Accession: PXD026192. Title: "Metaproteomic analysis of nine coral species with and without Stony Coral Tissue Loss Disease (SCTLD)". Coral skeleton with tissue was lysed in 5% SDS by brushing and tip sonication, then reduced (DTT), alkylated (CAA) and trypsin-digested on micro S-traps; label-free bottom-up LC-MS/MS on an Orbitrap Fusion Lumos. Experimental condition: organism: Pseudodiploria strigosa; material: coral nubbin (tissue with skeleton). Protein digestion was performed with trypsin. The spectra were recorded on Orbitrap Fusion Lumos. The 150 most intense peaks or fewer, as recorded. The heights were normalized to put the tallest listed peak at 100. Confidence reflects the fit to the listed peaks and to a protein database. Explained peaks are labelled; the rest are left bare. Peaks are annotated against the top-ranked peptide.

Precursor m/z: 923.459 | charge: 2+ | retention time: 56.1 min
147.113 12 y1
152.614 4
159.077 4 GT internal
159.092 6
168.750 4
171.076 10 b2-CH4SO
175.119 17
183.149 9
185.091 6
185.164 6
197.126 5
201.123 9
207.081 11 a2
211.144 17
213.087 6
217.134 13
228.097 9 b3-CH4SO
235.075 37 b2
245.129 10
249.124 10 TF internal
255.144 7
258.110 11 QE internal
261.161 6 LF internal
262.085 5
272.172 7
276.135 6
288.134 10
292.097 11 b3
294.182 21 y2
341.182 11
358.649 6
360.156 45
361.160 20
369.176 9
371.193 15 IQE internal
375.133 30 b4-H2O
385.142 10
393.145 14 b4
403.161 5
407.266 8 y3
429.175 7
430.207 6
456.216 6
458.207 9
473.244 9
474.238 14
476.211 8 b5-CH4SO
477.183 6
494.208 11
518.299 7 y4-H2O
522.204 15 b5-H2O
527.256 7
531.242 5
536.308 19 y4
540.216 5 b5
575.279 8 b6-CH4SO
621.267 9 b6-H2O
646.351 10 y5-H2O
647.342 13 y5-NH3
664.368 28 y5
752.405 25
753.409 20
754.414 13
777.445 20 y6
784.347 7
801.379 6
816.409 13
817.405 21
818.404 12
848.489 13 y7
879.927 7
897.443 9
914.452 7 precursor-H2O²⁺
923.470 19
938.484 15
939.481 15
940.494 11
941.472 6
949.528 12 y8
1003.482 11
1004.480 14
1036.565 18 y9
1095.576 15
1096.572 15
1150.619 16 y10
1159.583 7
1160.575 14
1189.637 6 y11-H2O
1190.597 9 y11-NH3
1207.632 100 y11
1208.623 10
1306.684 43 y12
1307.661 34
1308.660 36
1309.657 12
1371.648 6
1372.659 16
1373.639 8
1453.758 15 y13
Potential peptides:
1) M[Oxidation]SGTFVGNSTAIQELFK | confident, 99%
Modified residues: oxidation on M1 | Monoisotopic mass: 1844.8979 Da | Intensity explained: 45% | Bonds covered: 15 of 16 | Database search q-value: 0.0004 | Order not fixed by the main ion series: M1-S2